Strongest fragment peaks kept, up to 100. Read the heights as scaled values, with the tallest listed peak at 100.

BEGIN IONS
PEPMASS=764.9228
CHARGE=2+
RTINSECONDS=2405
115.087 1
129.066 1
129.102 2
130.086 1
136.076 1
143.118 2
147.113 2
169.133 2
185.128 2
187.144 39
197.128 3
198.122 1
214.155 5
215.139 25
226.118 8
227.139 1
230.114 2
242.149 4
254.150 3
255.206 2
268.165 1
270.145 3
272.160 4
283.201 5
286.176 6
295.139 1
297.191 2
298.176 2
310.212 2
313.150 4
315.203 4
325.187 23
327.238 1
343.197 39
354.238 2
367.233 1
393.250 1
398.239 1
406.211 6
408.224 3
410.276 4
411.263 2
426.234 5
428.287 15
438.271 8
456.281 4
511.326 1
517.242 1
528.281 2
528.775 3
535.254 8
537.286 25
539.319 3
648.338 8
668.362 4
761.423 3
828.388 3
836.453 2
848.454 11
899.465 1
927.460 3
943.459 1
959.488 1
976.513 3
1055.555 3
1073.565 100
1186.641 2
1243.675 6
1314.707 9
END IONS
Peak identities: y1 +K at 147.113, y3 +C(+57.02)V at 406.211, y4 +E at 535.254, y5 +I at 648.338, y6 +I at 761.423, y7 +S at 848.454, y8 +Q at 976.513, y9 +P at 1073.565, y9 2+ at 537.286, y10 +I at 1186.641, y11 +G at 1243.675, y12 +A at 1314.707, b2 +TI at 215.139, b3 +A at 286.176, b4 +G at 343.197, b5 +I at 456.281, y1-H2O at 129.102, y1-NH3 at 130.086, y4-H2O at 517.242, y8-NH3 at 959.488, y9-H2O at 1055.555, y9-H2O 2+ at 528.281, y9-NH3 2+ at 528.775, b2-H2O at 197.128, b3-H2O at 268.165, b4-H2O at 325.187, b5-H2O at 438.271, a2 at 187.144, a4 at 315.203, a5 at 428.287, int AG at 129.066, int IA at 185.128, int PQ-CO at 198.122, int PQ at 226.118, int IAG at 242.149, int PQS-H2O at 295.139, int PQS at 313.150, int IPQS at 426.234, int PQSII at 539.319, int PQSIIE at 668.362
Candidate: TIAGIPQSIIEC(+57.02)VK
Certainty: confident, 99%
Not ruled out: n/a
Formula: C67H117N17O21S; Precursor error: -1.3 ppm; Matched intensity: 86%; Organism: Homo sapiens; Residues whose order the peaks leave open: T1-I2, C12-V13

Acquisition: Sample species: Homo sapiens. Sample details: run type: fraction series; strain: Hep3B; material: cells; health: hepatocellular carcinoma; method: Q Exactive, data-dependent LC-MS/MS; fraction: fraction 12. Note that fragmentation was by HCD.